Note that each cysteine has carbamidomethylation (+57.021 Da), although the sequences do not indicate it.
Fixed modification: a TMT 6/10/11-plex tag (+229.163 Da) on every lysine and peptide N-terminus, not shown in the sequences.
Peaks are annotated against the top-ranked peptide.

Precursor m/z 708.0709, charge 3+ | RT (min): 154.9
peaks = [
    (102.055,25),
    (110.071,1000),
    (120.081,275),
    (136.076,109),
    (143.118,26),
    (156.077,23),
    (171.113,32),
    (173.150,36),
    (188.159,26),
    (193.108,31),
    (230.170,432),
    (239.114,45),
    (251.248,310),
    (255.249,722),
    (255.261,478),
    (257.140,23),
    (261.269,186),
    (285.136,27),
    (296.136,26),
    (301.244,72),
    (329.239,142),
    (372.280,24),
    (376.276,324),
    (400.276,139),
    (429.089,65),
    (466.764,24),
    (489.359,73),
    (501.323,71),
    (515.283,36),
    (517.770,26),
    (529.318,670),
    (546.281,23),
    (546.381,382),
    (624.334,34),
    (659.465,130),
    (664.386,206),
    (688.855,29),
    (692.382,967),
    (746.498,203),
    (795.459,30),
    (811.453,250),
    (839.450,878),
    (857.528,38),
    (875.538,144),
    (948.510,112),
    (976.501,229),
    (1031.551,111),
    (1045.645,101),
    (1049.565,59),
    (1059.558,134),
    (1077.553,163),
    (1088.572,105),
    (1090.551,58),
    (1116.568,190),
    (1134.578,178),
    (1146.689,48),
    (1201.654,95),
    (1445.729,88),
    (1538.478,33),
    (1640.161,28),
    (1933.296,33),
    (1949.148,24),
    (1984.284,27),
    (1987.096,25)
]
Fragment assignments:
y1 +K 376.276
y2 +L 489.359
y3 +G 546.381
y4 +L 659.465
y5 +S 746.498
y6 +E 875.538
y8 +GL 1045.645
y9 +T 1146.689
b1 +V 329.239
b2 +A 400.276
b3 +E 529.318
b4 +Y 692.382
b5 +F 839.450
b6 +H 976.501
b7 +T 1077.553
b8 +G 1134.578
b9^2+ +L 624.334
b10^2+ +E 688.855
y6-18 857.528
b8-18 1116.568
b11-18 1445.729
a1 301.244
a2 372.280
a3 501.323
a4 664.386
a5 811.453
a6 948.510
a7 1049.565
int. GL-28 143.118
int. GL 171.113
int. HT 239.114
int. FH-28 257.140
int. FH 285.136
int. HTG 296.136
immonium E 102.055
immonium H 110.071
immonium F 120.081
immonium Y 136.076
whole tag 230.170
Proposed peptide: VAEYFHTGLESLGLK, 0.99
PTMs: only the fixed ones; Precursor mass error: +1.5 ppm; Matched intensity: 75%; Backbone bonds with an ion: 14 of 14; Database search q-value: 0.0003

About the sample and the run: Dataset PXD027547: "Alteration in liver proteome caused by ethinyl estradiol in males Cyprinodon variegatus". This sample is of Cyprinodon variegatus origin. Sample details: run type: fraction series; material: liver; sex: male; TMT mix: 5 ethinyl estradiol 100 ng/L pools and 5 solvent control (DMSO) pools; time: 7 days exposure. For digestion, trypsin was used. Source instrument: LTQ Orbitrap Elite.